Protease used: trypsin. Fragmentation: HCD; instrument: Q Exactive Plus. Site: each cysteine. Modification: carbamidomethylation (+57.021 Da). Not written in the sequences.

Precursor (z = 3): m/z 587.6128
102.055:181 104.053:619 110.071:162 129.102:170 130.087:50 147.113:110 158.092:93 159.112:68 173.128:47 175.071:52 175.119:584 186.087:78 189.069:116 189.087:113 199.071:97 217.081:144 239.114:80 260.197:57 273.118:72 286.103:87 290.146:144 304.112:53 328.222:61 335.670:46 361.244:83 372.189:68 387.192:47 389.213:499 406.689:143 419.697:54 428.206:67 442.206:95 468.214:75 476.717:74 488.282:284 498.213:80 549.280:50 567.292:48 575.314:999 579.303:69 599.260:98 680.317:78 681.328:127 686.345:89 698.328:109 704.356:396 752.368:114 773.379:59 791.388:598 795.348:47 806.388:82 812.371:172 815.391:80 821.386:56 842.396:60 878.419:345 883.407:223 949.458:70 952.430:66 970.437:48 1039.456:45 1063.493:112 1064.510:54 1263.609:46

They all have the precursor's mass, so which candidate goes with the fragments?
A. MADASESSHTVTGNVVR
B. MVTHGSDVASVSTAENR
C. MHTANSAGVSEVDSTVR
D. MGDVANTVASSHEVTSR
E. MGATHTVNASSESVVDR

E fits best.

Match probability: 99%
Fragment assignments: 102.055 is immonium E | 104.053 is immonium M | 110.071 is immonium H | 158.092 is y1-NH3 | 175.071 is int SS | 175.119 is y1 | 186.087 is int NA | 189.069 is b2 | 189.087 is int SE-CO | 199.071 is int SE-H2O | 217.081 is int SE | 239.114 is int TH | 273.118 is y2-NH3 | 286.103 is int SSE-H2O | 290.146 is y2 | 304.112 is int SSE | 372.189 is y3-NH3 | 387.192 is y7-H2O++ | 389.213 is y3 | 406.689 is b8++ | 442.206 is b9++ | 476.717 is b10-H2O++ | 488.282 is y4 | 498.213 is b5 | 575.314 is y5 | 599.260 is b6 | 680.317 is b7-H2O | 686.345 is y6-H2O | 698.328 is b7 | 704.356 is y6 | 773.379 is y7-H2O | 791.388 is y7 | 795.348 is b8-NH3 | 806.388 is y16-H2O++ | 812.371 is b8 | 815.391 is y16++ | 878.419 is y8 | 883.407 is b9 | 949.458 is y9 | 952.430 is b10-H2O | 970.437 is b10 | 1039.456 is b11-H2O | 1063.493 is y10 | 1263.609 is y12